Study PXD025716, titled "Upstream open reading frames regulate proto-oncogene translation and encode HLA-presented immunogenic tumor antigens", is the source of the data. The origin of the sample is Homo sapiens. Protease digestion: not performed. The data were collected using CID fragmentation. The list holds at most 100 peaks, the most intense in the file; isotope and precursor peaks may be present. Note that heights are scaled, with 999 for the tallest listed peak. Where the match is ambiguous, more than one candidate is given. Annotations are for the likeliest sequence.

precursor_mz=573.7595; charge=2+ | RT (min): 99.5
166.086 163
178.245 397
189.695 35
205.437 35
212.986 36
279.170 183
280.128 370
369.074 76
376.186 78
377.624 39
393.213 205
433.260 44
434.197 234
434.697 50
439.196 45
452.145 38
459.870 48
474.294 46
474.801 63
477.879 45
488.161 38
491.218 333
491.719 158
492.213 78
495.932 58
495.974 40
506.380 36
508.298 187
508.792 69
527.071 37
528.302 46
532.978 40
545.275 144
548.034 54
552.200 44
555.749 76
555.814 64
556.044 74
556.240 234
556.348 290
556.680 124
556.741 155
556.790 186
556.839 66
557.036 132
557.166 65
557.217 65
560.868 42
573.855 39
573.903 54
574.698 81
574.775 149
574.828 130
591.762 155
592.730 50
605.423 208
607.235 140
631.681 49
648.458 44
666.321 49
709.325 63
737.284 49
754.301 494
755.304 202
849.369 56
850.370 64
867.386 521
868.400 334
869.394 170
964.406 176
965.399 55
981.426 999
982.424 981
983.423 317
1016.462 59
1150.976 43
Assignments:
166.086: y1
280.128: y2
393.213: y3
607.235: b5
754.301: b6
867.386: b7
981.426: b8
376.186: y3-NH3
849.369: b7-H2O
964.406: b8-NH3
755.304: b6 M+1
982.424: b8 M+1
983.423: b8 M+2
Best hit: QEFSDFLNF - almost certain
PTMs: none
Theoretical neutral mass: 1145.5029 Da
Mass error: +1.3 ppm
Cleavages seen: 4 of 8
Protein's organism: Homo sapiens
Precursor neutral mass: 1145.504 Da
Order not shown by the fragments: Q1-D5